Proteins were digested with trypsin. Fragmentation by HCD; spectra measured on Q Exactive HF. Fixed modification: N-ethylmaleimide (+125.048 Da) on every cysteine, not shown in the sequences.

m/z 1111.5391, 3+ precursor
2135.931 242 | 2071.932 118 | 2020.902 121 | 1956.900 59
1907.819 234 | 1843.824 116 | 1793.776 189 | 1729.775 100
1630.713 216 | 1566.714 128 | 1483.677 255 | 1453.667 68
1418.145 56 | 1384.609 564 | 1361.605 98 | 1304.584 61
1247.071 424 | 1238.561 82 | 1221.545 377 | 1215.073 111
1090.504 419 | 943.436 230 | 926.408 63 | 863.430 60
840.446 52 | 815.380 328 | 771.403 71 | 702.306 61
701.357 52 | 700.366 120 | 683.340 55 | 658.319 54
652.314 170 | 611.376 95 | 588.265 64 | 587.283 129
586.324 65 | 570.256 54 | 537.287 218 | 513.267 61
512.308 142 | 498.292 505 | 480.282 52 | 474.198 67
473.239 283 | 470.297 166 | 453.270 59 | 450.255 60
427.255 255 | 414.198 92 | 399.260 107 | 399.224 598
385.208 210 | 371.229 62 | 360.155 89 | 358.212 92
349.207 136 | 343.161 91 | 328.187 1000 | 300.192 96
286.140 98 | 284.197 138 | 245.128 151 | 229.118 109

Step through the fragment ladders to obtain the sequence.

The precursor appears at m/z 1111.5391 with charge 3+; its neutral mass is 3331.595 Da.

y ladder, starting at 19.018 for water plus a proton, read from the C-terminus:
y ion 349.207: +330.189 = unidentified residues
y ion 450.255: +101.048 = T
y ion 537.287: +87.032 = S
y ion 652.314: +115.027 = D
y ion 815.380: +163.066 = Y
y ion 943.436: +128.056 = Q
y ion 1090.504: +147.068 = F
y ion 1221.545: +131.041 = M
y ion 1384.609: +163.064 = Y
y ion 1483.677: +99.068 = V
y ion 1630.713: +147.036 = M(+15.99)
y ion 1793.776: +163.063 = Y
y ion 1907.819: +114.043 = N
y ion 2020.902: +113.083 = L/I
y ion 2135.931: +115.029 = D
Subtract the last y ion from the whole peptide (MH+): 1196.67 = unidentified residues

b ladder as read from the N-terminus, with a proton (1.007) as the base:
b ion 328.187: +327.180 = unidentified residues
b ion 427.255: +99.068 = V
b ion 498.292: +71.037 = A
b ion 611.376: +113.084 = L/I
b ion 840.446: +229.070 = possibly D + N

The complement of y 2135.931 lies 357.23 from b 840.446: unidentified residues

From these steps alone: [gap 327.180]VAL[gap 229.070][gap 357.23]DLNYM[Oxidation]VYMFQYDST[gap 330.189]. Read L as L or I.

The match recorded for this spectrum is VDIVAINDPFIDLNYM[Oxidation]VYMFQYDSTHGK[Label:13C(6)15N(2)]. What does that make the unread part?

- VDI: calculated 327.179, observed 327.180
- ND: calculated 229.070, observed 229.070
- PFI: calculated 357.205, observed 357.23
- HGK[Label:13C(6)15N(2)]: calculated 330.190, observed 330.189
Whole peptide: calculated 3331.566 Da, measured 3331.595.

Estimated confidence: 90%
Peak annotations: y3 = 349.207; y4 = 450.255; y5 = 537.287; y6 = 652.314; y7 = 815.380; y8 = 943.436; y9 = 1090.504; y10 = 1221.545; y11 = 1384.609; y12 = 1483.677; y13 = 1630.713; y14 = 1793.776; y15 = 1907.819; y16 = 2020.902; y17 = 2135.931; y20^2 = 1247.071; y21^2 = 1304.584; y22^2 = 1361.605; y23^2 = 1418.145; y24^2 = 1453.667; b3 = 328.187; b4 = 427.255; b5 = 498.292; b6 = 611.376; b8 = 840.446; y8-NH3 = 926.408; y13-CH4SO = 1566.714; y14-CH4SO = 1729.775; y15-CH4SO = 1843.824; y16-CH4SO = 1956.900; y17-CH4SO = 2071.932; y20-CH4SO^2 = 1215.073; y20-NH3^2 = 1238.561; b5-H2O = 480.282; a3 = 300.192; a4 = 399.260; a5 = 470.297; int. DI = 229.118; int. PF = 245.128; int. IVA = 284.197; int. IND = 343.161; int. PFI = 358.212; int. DPF = 360.155; int. DIVA = 399.224; int. AIND = 414.198; int. DPFI = 473.239; int. NDPF = 474.198; int. PFIDL = 586.324; int. PFIDLN = 700.366